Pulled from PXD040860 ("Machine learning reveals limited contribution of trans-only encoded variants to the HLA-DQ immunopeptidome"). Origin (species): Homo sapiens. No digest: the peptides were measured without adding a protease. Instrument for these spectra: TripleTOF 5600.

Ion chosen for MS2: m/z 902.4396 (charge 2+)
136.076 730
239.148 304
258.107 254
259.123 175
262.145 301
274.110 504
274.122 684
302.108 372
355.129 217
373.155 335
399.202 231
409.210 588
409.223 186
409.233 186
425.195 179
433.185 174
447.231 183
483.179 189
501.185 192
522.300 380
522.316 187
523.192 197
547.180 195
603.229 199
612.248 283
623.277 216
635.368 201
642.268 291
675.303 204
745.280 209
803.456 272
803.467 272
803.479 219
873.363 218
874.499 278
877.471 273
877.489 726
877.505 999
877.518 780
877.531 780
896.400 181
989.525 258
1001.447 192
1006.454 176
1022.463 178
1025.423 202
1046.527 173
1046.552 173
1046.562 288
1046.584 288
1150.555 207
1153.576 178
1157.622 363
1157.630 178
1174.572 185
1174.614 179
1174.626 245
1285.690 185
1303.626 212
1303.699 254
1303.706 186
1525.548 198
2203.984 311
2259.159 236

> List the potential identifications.
1. DWAQEQGDAPAILFDK | very high, 99%

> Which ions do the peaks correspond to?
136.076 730 unassigned
239.148 304 unassigned
258.107 254 unassigned
259.123 175 unassigned
262.145 301 y2
274.110 504 unassigned
274.122 684 a2
302.108 372 b2
355.129 217 b3-H2O
373.155 335 b3
399.202 231 unassigned
409.210 588 y3
409.223 186 unassigned
409.233 186 unassigned
425.195 179 unassigned
433.185 174 unassigned
447.231 183 unassigned
483.179 189 unassigned
501.185 192 unassigned
522.300 380 y4
522.316 187 unassigned
523.192 197 unassigned
547.180 195 unassigned
603.229 199 unassigned
612.248 283 b5-H2O
623.277 216 unassigned
635.368 201 y5
642.268 291 unassigned
675.303 204 unassigned
745.280 209 unassigned
803.456 272 unassigned
803.467 272 y7
803.479 219 unassigned
873.363 218 unassigned
874.499 278 y8
877.471 273 unassigned
877.489 726 unassigned
877.505 999 unassigned
877.518 780 unassigned
877.531 780 unassigned
896.400 181 unassigned
989.525 258 y9
1001.447 192 unassigned
1006.454 176 unassigned
1022.463 178 unassigned
1025.423 202 unassigned
1046.527 173 unassigned
1046.552 173 y10
1046.562 288 unassigned
1046.584 288 unassigned
1150.555 207 unassigned
1153.576 178 unassigned
1157.622 363 y11-NH3
1157.630 178 unassigned
1174.572 185 unassigned
1174.614 179 y11
1174.626 245 unassigned
1285.690 185 y12-H2O
1303.626 212 y12
1303.699 254 unassigned
1303.706 186 unassigned
1525.548 198 unassigned
2203.984 311 unassigned
2259.159 236 unassigned

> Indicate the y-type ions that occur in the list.
y2, y3, y4, y5, y7, y8, y9, y10, y11 and y12.

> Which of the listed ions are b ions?
b2 and b3.

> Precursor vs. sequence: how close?
Calculated m/z 902.4310 implies an error of +9.5 ppm.

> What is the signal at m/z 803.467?
It is y7 at m/z 803.467: the last 7 residues (PAILFDK), charge 1+.